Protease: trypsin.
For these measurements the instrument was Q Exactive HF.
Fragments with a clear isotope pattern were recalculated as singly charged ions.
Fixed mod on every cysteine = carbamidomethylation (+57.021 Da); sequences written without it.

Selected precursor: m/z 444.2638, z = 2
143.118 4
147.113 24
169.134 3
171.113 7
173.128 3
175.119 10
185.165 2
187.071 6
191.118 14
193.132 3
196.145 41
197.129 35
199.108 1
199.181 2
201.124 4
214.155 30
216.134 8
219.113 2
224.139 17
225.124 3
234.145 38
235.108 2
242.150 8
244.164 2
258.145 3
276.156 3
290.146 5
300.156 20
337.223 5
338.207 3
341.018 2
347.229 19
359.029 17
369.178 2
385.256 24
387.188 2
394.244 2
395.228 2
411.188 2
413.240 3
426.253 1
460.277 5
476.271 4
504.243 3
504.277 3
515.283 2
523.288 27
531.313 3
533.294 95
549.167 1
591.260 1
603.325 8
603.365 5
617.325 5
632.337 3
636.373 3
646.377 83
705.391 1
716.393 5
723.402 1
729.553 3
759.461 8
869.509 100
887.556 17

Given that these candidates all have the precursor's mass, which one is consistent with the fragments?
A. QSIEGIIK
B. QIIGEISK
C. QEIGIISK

Choice B, QIIGEISK. Counting the matched b and y ions gives 2 for A, 8 for B and 4 for C.

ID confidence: confident, 99%
Labelled peaks: y1 147.113, y2 234.145, y3 347.229, y4 476.271, y5 533.294, y6 646.377, y7 759.461, b2 242.150, y2-H2O 216.134, y5-H2O 515.283, y5-H2O++ 258.145, b2-H2O 224.139, b2-NH3 225.124, b3-H2O 337.223, b3-NH3 338.207, b4-H2O 394.244, b4-NH3 395.228, b5-H2O 523.288, b6-H2O 636.373, b7-H2O 723.402, a2 214.155, IG-CO internal 143.118, IG internal 171.113, IS-CO internal 173.128, GE internal 187.071, IS internal 201.124, IGE internal 300.156, GEIS internal 387.188, IIGE internal 413.240